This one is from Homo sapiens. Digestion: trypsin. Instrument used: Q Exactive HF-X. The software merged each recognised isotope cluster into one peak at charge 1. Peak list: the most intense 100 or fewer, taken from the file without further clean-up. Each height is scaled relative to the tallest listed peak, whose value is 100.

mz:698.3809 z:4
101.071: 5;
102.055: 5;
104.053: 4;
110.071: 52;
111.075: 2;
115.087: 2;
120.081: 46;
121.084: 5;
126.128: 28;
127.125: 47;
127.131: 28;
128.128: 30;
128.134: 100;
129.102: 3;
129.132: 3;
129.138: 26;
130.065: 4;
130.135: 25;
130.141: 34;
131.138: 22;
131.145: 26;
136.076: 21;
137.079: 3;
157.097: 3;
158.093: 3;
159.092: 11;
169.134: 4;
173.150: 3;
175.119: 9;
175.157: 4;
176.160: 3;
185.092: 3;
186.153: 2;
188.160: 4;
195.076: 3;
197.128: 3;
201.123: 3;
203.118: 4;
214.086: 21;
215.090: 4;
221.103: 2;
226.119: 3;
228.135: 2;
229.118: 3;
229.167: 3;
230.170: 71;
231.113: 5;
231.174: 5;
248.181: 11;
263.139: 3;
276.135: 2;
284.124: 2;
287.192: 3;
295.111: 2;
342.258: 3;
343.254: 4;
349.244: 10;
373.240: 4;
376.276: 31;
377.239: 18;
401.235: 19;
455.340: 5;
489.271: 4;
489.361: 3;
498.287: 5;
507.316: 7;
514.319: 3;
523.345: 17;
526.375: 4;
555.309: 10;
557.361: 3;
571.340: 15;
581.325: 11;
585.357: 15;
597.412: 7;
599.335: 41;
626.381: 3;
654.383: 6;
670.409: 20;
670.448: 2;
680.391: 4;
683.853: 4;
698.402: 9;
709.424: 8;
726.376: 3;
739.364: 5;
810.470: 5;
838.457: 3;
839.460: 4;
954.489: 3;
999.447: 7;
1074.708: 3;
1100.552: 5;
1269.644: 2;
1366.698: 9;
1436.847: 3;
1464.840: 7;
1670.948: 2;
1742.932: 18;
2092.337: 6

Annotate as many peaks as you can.
102.055	imm(E)
110.071	imm(H)
111.075	imm(H) isotope
120.081	imm(F)
121.084	imm(F) isotope
126.128	reporter
127.125	reporter
127.131	reporter
128.128	reporter
128.134	reporter
129.132	reporter
129.138	reporter
130.135	reporter
130.141	reporter
131.138	reporter
131.145	reporter
136.076	imm(Y)
137.079	imm(Y) isotope
159.092	imm(W)
230.170	tag ion
231.174	tag ion isotope
284.124	internal PGE
349.244	a1
376.276	y1
377.239	b1
523.345	y2
571.340	b3
670.409	b4
709.424	y3
810.470	y4
1436.847	a11
1464.840	b11
1742.932	b13

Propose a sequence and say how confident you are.
(+229.16)-FPPVLLRPGEEYDHTTWFK(+229.16)
How sure: near certain

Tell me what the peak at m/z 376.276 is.
That's y1 at m/z 376.276, in other words the last residue (K), charge 1+.

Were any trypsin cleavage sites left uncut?
No missed cleavages.